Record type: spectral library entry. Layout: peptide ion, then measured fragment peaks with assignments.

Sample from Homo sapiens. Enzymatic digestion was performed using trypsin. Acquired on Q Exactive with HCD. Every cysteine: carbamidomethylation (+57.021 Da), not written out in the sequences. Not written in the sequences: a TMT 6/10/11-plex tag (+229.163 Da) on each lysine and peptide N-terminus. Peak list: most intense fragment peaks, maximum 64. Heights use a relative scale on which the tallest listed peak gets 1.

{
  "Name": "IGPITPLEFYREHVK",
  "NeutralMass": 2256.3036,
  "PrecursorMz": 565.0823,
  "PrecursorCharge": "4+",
  "peakList": [[120.081, 0.51, "imm F"], [136.076, 0.07, "imm Y"], [173.149, 0.05], [181.108, 0.05], [183.149, 0.23, "internal PI-28"], [188.159, 0.06], [209.103, 0.12], [211.144, 0.10, "internal PI"], [220.165, 0.05], [223.155, 0.07], [230.170, 0.85, "intact tag"], [248.180, 0.48], [251.150, 0.08], [260.087, 0.06], [271.714, 0.14], [300.225, 0.06], [315.259, 0.14, "a1"], [322.187, 0.06], [329.238, 0.07], [335.744, 0.14], [340.186, 0.05, "internal PLE"], [343.254, 0.18, "b1"], [356.233, 0.07], [358.265, 0.16, "y1-18"], [376.275, 0.73, "y1"], [400.275, 1.00, "b2"], [409.277, 0.06], [429.338, 0.06], [457.332, 0.12, "y2-18"], [475.342, 0.14, "y2"], [484.790, 0.14], [489.359, 0.13], [497.327, 0.07, "b3"], [515.302, 0.26], [530.808, 0.06, "y6^2"], [570.415, 0.06], [572.395, 0.09], [582.417, 0.43, "a4"], [586.339, 0.16], [603.402, 0.22], [604.342, 0.23, "y7^2"], [605.364, 0.05], [605.862, 0.05], [610.412, 0.46, "b4"], [612.402, 0.10, "y3"], [660.354, 0.07, "y8-17^2"], [667.431, 0.05], [668.864, 0.42, "y8^2"], [683.464, 0.07, "a5"], [693.449, 0.14, "b5-18"], [698.476, 0.12], [706.390, 0.07], [711.460, 0.16, "b5"], [718.429, 0.30], [725.405, 0.34, "y9^2"], [741.445, 0.05, "y4"], [753.471, 0.06], [773.931, 0.47, "y10^2"], [831.513, 0.23], [953.552, 0.05], [968.568, 0.05], [1388.734, 0.09], [1389.733, 0.09], [1392.736, 0.06]]
}
Est. probability: 99%

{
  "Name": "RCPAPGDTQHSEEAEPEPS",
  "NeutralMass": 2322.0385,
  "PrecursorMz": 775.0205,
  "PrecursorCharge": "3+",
  "peakList": [[138.055, 0.16], [168.065, 0.09], [186.076, 0.07], [199.108, 0.09, "internal EP-28"], [203.103, 1.00, "y2"], [204.087, 0.09], [209.092, 0.06, "internal EP-18"], [227.103, 0.14, "internal EP"], [230.171, 0.03, "intact tag"], [324.155, 0.03, "internal PEP"], [343.702, 0.06], [344.250, 0.03], [386.271, 0.03, "b1"], [411.186, 0.03, "y4-18"], [450.553, 0.06], [473.565, 0.06], [479.567, 0.07], [492.250, 0.17, "b7^2"], [499.214, 0.03, "internal PGDTQ"], [516.578, 0.10], [522.580, 0.04], [529.277, 0.03, "b2-17"], [565.596, 0.12], [583.268, 0.03], [589.276, 0.09], [592.807, 0.04], [606.802, 0.20, "b9^2"], [616.351, 0.04], [643.711, 0.03], [653.335, 0.03], [661.337, 0.14], [675.331, 0.17, "b10^2"], [686.398, 0.06, "a4"], [697.362, 0.10, "b4-17"], [709.841, 0.09, "b11-18^2"], [711.406, 0.08], [714.389, 0.11, "b4"], [718.360, 0.03], [718.850, 0.07, "b11^2"], [765.422, 0.06], [769.372, 0.07], [783.372, 0.14, "b12^2"], [833.117, 0.03], [833.894, 0.09], [839.377, 0.08, "b13-17^2"], [847.889, 0.30, "b13^2"], [869.409, 0.02], [883.410, 0.15, "b14^2"], [887.138, 0.03], [933.931, 0.10], [935.823, 0.04], [939.428, 0.06], [947.930, 0.18, "b15^2"], [956.548, 0.03], [965.069, 0.10], [983.493, 0.28, "b7"], [988.554, 0.03], [1047.486, 0.03], [1060.977, 0.03, "b17^2"], [1066.611, 0.03], [1147.642, 0.03], [1184.610, 0.02, "a9"], [1212.597, 0.10, "b9"], [1640.249, 0.03]]
}
Est. probability: 99%

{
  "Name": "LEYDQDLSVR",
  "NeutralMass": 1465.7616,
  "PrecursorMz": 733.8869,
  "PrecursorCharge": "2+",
  "peakList": [[120.081, 0.03], [136.076, 0.04, "imm Y"], [158.092, 0.09, "y1-17"], [159.113, 0.07, "internal SV-28"], [173.150, 0.09], [175.119, 0.53, "y1"], [176.160, 0.04], [185.092, 0.03], [186.153, 0.09], [187.108, 0.07, "internal SV"], [188.160, 0.07], [227.066, 0.03], [229.167, 0.02], [230.170, 1.00, "intact tag"], [244.093, 0.10, "internal DQ"], [248.181, 0.21], [255.145, 0.04], [257.161, 0.10, "y2-17"], [274.187, 0.03, "y2"], [315.260, 0.19, "a1"], [343.255, 0.29, "b1"], [344.193, 0.04, "y3-17"], [359.120, 0.03, "internal DQD"], [361.219, 0.08, "y3"], [376.276, 0.19], [390.130, 0.02], [419.739, 0.03], [444.302, 0.09, "a2"], [447.313, 0.11], [456.294, 0.03, "y4-18"], [471.316, 0.04], [472.297, 0.37, "b2"], [474.304, 0.94, "y4"], [498.341, 0.03], [505.319, 0.03], [522.185, 0.03, "internal YDQD"], [560.398, 0.04], [635.362, 0.15, "b3"], [700.366, 0.04, "y6-17"], [717.389, 0.43, "y6"], [750.387, 0.43, "b4"], [817.388, 0.09], [832.416, 0.04, "y7"], [878.445, 0.07, "b5"], [882.433, 0.03], [927.635, 0.04], [970.467, 0.10], [993.472, 0.61, "b6"], [995.476, 0.17, "y8"], [1024.553, 0.03], [1083.552, 0.04], [1106.548, 0.11, "b7"], [1124.517, 0.16, "y9"], [1132.533, 0.07], [1165.595, 0.03, "a8"], [1175.579, 0.08, "b8-18"], [1193.590, 0.08, "b8"], [1237.609, 0.10], [1294.632, 0.09], [1308.633, 0.18], [1309.640, 0.19], [1310.660, 0.15], [1312.650, 0.52], [1401.647, 0.03]]
}
Est. probability: 99%

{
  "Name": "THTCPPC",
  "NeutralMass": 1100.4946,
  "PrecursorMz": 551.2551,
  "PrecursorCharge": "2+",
  "peakList": [[133.043, 0.07, "imm C(cam)"], [137.566, 0.02], [138.055, 0.02], [158.092, 0.03], [164.476, 0.02], [165.816, 0.02], [167.055, 0.02], [167.118, 0.03, "internal PP-28"], [171.013, 0.03], [173.150, 0.03], [175.119, 0.10], [176.160, 0.02], [177.240, 0.02], [179.048, 0.20, "y1"], [195.113, 0.03, "internal PP"], [203.117, 0.02], [203.575, 0.02], [214.256, 0.02], [220.644, 0.04], [230.170, 0.20, "intact tag"], [234.642, 0.06], [239.095, 0.05], [248.180, 0.06], [261.140, 0.03], [262.162, 0.04], [276.101, 1.00, "y2"], [276.161, 0.11], [284.675, 0.04], [285.166, 0.04], [287.192, 0.04], [292.123, 0.02], [294.180, 0.03], [297.664, 0.15], [303.224, 0.04, "a1"], [310.656, 0.03], [310.671, 0.24], [319.677, 0.13], [331.218, 0.20, "b1"], [342.178, 0.23], [351.185, 0.12], [356.176, 0.04, "b4-18^2"], [365.181, 0.10, "b4^2"], [373.154, 0.62, "y3"], [432.539, 0.03], [437.427, 0.03], [440.282, 0.06, "a2"], [453.018, 0.03], [468.277, 0.30, "b2"], [487.258, 0.21], [519.294, 0.06], [525.299, 0.17], [541.330, 0.06, "a3"], [568.343, 0.03], [569.325, 0.12, "b3"], [605.337, 0.04], [620.332, 0.07], [638.347, 0.18], [657.334, 0.04], [680.029, 0.03], [701.362, 0.14, "a4"], [729.354, 0.05, "b4"]]
}
Est. probability: 98%

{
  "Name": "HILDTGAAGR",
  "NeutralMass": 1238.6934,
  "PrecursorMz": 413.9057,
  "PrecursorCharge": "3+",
  "peakList": [[136.076, 0.02], [153.102, 0.02], [158.092, 0.13, "y1-17"], [159.076, 0.02, "internal TG"], [170.121, 0.19], [173.149, 0.08], [175.119, 0.15, "y1"], [175.156, 0.02], [176.159, 0.05], [183.123, 0.05], [184.118, 0.14, "b1^2"], [186.153, 0.02], [188.160, 0.02], [199.108, 0.02], [215.114, 0.07, "y2-17"], [226.663, 0.03], [229.119, 0.02, "internal LD"], [229.167, 0.03], [230.114, 0.05, "internal TGA"], [230.170, 0.75, "intact tag"], [232.140, 0.05, "y2"], [247.197, 0.02], [248.180, 0.33], [256.092, 0.03, "internal DTG-18"], [274.103, 0.02, "internal DTG"], [286.151, 0.05, "y3-17"], [286.673, 0.02], [295.678, 0.15], [303.177, 0.08, "y3"], [339.234, 0.20, "a1"], [345.139, 0.02, "internal DTGA"], [354.716, 0.06, "b4^2"], [365.239, 0.11], [367.229, 1.00, "b1"], [374.214, 0.09, "y4"], [376.275, 0.29], [377.239, 0.03], [396.731, 0.02], [431.236, 0.23, "y5"], [434.258, 0.03], [440.249, 0.03], [444.753, 0.02], [445.594, 0.16], [451.268, 0.02], [452.317, 0.06, "a2"], [455.259, 0.03], [463.307, 0.18], [464.276, 0.02], [473.292, 0.04], [478.617, 0.06], [480.313, 0.36, "b2"], [487.308, 0.08], [505.318, 0.06], [532.282, 0.25, "y6"], [535.307, 0.29], [541.811, 0.02], [560.360, 0.10], [588.822, 0.02], [589.323, 0.02], [593.396, 0.03, "b3"], [602.374, 0.02], [629.303, 0.03, "y7-18"], [647.310, 0.18, "y7"], [708.424, 0.03, "b4"]]
}
Est. probability: 99%